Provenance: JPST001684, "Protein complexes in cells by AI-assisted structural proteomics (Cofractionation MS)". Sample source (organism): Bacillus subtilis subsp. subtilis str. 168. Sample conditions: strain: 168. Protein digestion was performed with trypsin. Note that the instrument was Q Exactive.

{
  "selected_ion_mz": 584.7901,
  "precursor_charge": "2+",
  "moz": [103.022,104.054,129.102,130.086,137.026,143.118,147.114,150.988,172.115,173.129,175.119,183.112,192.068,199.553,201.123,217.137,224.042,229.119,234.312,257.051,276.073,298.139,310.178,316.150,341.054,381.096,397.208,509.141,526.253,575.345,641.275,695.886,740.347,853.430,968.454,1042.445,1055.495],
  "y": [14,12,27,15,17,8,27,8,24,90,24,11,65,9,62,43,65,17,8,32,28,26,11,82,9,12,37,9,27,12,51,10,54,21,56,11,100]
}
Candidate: ISDLVDESYK
ID confidence: 0.99
Next best: none
Modifications: none
Calculated monoisotopic mass: 1167.5659 Da
Intensity explained: 63%
Taxon: Bacillus subtilis
Observed mass: 1167.566 Da
Assignments: 1055.495 (y(9)), 173.129 (a(2)), 316.150 (b(3)), 201.123 (b(2)), 968.454 (y(8)), 740.347 (y(6)), 641.275 (y(5)), 397.208 (y(3)), 526.253 (y(4)), 129.102 (y(1)-H2O), 147.114 (y(1)), 298.139 (b(3)-H2O), 853.430 (y(7)), 229.119 (int DL), 130.086 (y(1)-NH3), 310.178 (y(2)), 183.112 (b(2)-H2O)